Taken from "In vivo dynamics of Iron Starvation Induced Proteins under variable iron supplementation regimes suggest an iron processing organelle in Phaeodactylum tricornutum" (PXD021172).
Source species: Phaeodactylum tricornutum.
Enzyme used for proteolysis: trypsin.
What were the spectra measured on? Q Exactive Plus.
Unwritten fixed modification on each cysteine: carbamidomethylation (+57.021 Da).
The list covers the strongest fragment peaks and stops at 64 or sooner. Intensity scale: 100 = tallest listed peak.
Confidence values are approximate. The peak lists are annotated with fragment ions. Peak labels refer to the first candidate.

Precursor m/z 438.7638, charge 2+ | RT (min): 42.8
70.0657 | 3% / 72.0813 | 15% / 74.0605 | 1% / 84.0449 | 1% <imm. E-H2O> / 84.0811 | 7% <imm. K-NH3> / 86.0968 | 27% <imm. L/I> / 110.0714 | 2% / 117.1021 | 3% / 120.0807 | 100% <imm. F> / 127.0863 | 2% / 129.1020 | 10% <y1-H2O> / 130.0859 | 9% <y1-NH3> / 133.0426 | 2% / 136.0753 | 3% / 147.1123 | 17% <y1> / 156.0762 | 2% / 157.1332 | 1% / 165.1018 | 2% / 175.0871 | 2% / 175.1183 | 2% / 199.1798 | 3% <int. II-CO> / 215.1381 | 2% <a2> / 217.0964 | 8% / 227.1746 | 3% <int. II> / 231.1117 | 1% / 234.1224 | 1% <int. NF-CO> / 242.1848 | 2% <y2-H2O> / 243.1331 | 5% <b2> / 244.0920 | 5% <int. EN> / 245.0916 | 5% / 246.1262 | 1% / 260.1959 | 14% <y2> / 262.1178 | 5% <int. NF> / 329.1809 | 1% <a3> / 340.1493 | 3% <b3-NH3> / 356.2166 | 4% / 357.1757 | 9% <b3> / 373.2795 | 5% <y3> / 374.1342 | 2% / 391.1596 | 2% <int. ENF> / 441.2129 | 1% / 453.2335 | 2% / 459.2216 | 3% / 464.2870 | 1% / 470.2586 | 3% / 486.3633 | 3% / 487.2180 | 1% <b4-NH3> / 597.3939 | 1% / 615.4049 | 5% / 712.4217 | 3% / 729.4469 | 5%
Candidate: LENFIIK 95%
Formula: C42H69N9O11
Calculated mass: 875.5117 Da
Error: +1.6 ppm
Share of listed intensity explained: 72%
Cleavages seen: 5 of 6
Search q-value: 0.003
Organism: Phaeodactylum tricornutum